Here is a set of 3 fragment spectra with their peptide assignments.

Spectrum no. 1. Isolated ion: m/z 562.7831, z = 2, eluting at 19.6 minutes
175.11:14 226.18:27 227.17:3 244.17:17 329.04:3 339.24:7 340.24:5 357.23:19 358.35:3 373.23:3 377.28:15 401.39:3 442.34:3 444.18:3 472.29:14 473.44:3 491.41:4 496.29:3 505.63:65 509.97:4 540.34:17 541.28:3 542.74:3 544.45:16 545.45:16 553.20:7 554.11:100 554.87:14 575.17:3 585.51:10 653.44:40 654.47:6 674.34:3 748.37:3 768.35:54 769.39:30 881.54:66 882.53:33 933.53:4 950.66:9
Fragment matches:
175.11  y(1)+
377.28  y(3)+
540.34  y(4)+
653.44  y(5)+
768.35  y(6)+
881.54  y(7)+
505.63  y(8)++
244.17  b(2)+
357.23  b(3)+
472.29  b(4)+
585.51  b(5)+
748.37  b(6)+
950.66  b(8)+
226.18  b(2)-H2O+
339.24  b(3)-H2O+
933.53  b(8)-NH3+
554.11  precursor-H2O++
358.35  b(3)+ isotope
473.44  b(4)+ isotope
541.28  y(4)+ isotope
654.47  y(5)+ isotope
769.39  y(6)+ isotope
882.53  y(7)+ isotope
Hits: {"DKIDLYSDR": "90%", "DKIDIYSDR": "10%"}
Leucine and isoleucine cannot be told apart here.

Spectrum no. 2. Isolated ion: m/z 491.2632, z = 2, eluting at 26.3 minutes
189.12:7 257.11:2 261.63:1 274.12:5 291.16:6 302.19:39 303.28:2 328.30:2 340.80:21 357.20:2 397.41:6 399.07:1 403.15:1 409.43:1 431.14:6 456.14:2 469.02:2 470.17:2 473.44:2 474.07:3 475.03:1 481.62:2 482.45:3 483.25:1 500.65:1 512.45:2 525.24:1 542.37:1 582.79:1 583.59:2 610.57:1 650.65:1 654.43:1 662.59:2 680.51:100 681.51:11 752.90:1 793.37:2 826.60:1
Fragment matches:
328.30  y(3)+
680.51  y(7)+
340.80  y(7)++
397.41  y(8)++
189.12  b(2)+
302.19  b(3)+
512.45  b(5)+
274.12  a(3)+
482.45  precursor-H2O++
681.51  y(7)+ isotope
Hits: {"MGIPIAATAH": "99%"}

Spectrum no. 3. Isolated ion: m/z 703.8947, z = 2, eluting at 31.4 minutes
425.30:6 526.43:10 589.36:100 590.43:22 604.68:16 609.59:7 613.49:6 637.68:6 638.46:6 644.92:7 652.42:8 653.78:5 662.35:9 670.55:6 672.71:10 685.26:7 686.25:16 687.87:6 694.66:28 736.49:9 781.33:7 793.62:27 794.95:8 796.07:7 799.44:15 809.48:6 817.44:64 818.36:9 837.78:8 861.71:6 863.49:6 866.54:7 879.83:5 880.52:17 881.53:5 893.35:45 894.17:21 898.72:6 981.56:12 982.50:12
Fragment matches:
589.36  y(5)+
736.49  y(6)+
793.62  y(7)+
880.52  y(8)+
981.56  y(9)+
604.68  y(11)++
425.30  b(4)+
526.43  b(5)+
613.49  b(6)+
670.55  b(7)+
817.44  b(8)+
863.49  y(8)-NH3+
652.42  b(7)-H2O+
799.44  b(8)-H2O+
694.66  precursor-H2O++
590.43  y(5)+ isotope
818.36  b(8)+ isotope
881.53  y(8)+ isotope
Hits: {"VVLLTSGM[+15.9949]PPFTK picked at isotope +1": "99%"}

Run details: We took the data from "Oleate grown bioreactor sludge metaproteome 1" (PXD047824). The protein sample was treated with trypsin for digestion. Tandem mass spectra were obtained by CID. Fragment m/z values are accurate only to about 0.5.